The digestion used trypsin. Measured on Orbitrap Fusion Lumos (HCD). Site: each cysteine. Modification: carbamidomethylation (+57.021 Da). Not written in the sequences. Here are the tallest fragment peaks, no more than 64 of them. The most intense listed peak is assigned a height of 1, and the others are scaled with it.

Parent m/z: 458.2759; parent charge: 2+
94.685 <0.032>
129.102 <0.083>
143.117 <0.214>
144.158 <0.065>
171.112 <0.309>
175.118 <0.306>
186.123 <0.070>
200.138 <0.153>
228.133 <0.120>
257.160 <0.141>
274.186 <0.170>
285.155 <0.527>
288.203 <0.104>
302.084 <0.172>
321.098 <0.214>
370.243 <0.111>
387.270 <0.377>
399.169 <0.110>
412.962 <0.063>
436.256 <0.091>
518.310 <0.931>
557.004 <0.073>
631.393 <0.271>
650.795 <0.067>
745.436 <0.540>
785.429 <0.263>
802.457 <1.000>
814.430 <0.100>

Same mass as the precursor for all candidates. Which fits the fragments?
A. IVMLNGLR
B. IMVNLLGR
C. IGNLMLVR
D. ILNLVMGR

C, IGNLMLVR.

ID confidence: very strong
Peak identities: 143.117 a2; 171.112 b2; 175.118 y1; 200.138 NL-CO internal; 228.133 NL internal; 257.160 a3; 274.186 y2; 285.155 b3; 370.243 y3-NH3; 387.270 y3; 518.310 y4; 631.393 y5; 745.436 y6; 785.429 y7-NH3; 802.457 y7